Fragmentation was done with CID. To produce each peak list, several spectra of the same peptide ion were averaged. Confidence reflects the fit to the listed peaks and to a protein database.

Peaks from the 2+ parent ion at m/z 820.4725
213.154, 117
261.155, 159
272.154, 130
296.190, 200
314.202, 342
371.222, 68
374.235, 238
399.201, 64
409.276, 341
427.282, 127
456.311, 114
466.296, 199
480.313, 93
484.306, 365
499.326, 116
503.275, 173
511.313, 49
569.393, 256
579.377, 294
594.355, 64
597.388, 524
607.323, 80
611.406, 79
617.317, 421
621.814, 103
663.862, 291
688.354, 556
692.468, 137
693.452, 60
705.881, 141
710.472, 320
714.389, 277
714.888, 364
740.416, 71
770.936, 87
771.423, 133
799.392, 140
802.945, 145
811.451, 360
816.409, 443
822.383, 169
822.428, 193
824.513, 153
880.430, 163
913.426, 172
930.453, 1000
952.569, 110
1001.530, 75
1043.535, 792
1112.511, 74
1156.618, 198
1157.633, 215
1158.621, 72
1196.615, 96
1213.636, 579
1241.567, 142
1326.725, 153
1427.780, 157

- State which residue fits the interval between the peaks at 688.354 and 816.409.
  Observed difference: 128.055. Matching residue: glutamine (Q). Residue mass: 128.059.

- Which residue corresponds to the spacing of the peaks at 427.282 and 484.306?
  They sit 57.024 apart, and that matches glycine (G) (residue mass 57.021).

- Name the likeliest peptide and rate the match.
  VLTLGLLNQANELNK
Probability: 0.99

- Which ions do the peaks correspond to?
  {"261.155": "y2", "374.235": "y3", "503.275": "y4", "617.317": "y5", "688.354": "y6", "816.409": "y7", "930.453": "y8", "1043.535": "y9", "1156.618": "y10", "1213.636": "y11", "607.323": "y11^2", "1326.725": "y12", "663.862": "y12^2", "1427.780": "y13", "714.389": "y13^2", "770.936": "y14^2", "213.154": "b2", "314.202": "b3", "427.282": "b4", "484.306": "b5", "597.388": "b6", "710.472": "b7", "824.513": "b8", "952.569": "b9", "799.392": "y7-NH3", "913.426": "y8-NH3", "1196.615": "y11-NH3", "705.881": "y13-NH3^2", "296.190": "b3-H2O", "409.276": "b4-H2O", "466.296": "b5-H2O", "579.377": "b6-H2O", "692.468": "b7-H2O", "456.311": "a5", "569.393": "a6", "811.451": "parent-H2O^2", "272.154": "TLG internal", "714.888": "y13^2 isotope", "1157.633": "y10 isotope", "1158.621": "y10 2nd isotope"}